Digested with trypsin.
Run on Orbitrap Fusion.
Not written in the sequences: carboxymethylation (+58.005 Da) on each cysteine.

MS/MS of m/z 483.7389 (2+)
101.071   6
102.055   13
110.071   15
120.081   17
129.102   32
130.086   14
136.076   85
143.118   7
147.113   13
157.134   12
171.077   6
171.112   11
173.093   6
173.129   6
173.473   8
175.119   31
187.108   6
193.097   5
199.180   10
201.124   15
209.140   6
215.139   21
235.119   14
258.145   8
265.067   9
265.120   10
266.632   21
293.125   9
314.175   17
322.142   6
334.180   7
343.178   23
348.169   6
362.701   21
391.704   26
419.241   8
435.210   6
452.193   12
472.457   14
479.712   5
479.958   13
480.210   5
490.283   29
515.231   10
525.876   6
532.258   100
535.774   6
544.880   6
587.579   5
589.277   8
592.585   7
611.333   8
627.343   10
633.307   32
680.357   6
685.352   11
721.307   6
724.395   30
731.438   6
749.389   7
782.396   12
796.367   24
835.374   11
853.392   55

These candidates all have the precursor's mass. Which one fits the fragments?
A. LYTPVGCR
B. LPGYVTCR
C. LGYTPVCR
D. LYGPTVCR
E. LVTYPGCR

The answer is C.

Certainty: 99%
Labelled peaks: 532.258 y4; 136.076 imm(Y); 853.392 y7; 633.307 y5; 175.119 y1; 796.367 y6; 266.632 y4(2+); 171.112 b2; 835.374 y7-H2O; 265.120 internal YT; 515.231 y4-NH3; 334.180 b3; 143.118 a2; 435.210 y3; 322.142 internal GYT